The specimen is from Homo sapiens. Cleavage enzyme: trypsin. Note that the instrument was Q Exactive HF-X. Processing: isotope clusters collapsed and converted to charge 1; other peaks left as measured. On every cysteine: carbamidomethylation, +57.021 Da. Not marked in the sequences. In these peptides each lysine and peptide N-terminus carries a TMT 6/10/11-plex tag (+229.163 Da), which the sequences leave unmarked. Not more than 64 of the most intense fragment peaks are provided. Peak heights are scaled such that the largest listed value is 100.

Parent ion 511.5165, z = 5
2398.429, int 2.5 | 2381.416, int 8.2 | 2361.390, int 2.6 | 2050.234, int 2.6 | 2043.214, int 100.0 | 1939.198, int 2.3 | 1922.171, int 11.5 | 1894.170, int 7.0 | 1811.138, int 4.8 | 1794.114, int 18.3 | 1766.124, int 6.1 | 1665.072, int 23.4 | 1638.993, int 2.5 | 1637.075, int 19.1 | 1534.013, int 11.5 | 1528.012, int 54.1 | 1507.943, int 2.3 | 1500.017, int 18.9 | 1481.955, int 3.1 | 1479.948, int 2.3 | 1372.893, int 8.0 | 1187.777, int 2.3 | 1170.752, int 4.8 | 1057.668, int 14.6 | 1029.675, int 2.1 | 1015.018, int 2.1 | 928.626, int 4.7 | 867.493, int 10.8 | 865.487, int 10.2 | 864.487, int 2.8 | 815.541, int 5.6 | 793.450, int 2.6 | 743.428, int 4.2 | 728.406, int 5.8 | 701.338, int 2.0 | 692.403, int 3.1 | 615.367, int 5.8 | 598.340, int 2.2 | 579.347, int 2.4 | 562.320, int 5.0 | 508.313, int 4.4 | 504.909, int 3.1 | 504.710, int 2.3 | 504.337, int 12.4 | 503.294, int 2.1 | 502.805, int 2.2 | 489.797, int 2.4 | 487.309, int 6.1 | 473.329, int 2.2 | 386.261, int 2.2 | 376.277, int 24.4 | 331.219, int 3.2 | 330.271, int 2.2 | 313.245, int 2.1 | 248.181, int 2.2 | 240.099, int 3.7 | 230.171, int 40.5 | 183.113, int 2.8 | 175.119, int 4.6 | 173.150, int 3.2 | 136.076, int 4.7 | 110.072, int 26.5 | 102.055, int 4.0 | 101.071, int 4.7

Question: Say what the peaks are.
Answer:
  101.071 Q immonium
  102.055 E immonium
  110.072 H immonium
  230.171 intact tag
  376.277 y1
  487.309 y2-NH3
  504.337 y2
  615.367 y3-NH3
  743.428 y4-NH3
  815.541 b3
  928.626 b4
  1029.675 a5
  1057.668 b5
  1170.752 b6
  1500.017 a7
  1528.012 b7
  1637.075 a8
  1665.072 b8
  1766.124 a9
  1794.114 b9
  1894.170 a10
  1922.171 b10
  2050.234 b11

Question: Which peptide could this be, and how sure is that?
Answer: VKELELKHEQQQK
Posterior probability: 99%
Other possibilities: n/a

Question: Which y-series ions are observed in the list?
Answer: y1 and y2.

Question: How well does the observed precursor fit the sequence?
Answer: Theoretical m/z = 511.5165, thus error = 0.0 ppm.